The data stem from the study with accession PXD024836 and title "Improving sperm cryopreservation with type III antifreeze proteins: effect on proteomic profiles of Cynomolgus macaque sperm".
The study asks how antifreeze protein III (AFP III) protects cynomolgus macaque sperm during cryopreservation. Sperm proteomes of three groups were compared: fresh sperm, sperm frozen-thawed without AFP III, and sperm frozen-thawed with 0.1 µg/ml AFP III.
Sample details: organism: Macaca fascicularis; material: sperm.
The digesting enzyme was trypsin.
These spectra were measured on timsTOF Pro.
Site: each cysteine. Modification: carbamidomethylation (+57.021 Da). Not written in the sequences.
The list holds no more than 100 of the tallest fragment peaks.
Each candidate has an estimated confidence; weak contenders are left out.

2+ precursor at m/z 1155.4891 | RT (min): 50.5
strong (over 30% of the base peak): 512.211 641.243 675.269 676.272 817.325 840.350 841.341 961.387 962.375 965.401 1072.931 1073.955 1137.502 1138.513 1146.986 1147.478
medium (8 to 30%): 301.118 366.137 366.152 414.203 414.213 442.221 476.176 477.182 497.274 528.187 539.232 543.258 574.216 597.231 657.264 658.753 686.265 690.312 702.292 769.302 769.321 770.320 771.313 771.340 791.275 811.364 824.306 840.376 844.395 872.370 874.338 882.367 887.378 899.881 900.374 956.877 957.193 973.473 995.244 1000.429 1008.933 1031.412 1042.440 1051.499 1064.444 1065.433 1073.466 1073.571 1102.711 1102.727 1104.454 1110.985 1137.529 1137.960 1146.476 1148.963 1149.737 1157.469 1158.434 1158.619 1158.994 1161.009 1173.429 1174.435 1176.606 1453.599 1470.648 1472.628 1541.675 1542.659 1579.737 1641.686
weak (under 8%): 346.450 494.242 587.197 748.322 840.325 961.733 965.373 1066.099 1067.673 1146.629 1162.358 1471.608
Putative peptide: HYIQCDGSPDPSIAQEMNTF, 99%
Formula: C98H144N26O35S2; Monoisotopic mass: 2308.9729 Da; Precursor mass error: -4.0 ppm; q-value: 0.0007; Measured neutral mass: 2308.964 Da; Order not fixed by the main ion series: H1-I3, Q4-C5, P9-D10, P11-I13, Q15-E16, N18-F20
Fragment ions:
  512.211 y4
  769.321 y6 +QE
  840.350 y7 +A
  1137.529 y10 +PSI
  414.213 b3 +HYI
  702.292 b5 +QC
  817.325 b6 +D
  874.338 b7 +G
  961.387 b8 +S
  1470.648 b13
  1541.675 b14 +A
  771.340 b14++
  899.881 b16++ +QE
  965.401 b17++ +M
  1453.599 b13-NH3
  956.877 b17-NH3++
  1064.444 b19-NH3++
  1146.476 p-H2O++
  1146.986 p-NH3++
  476.176 internal-EMNT
  497.274 internal-PSIAQ
  1147.478 p-NH3++ M+1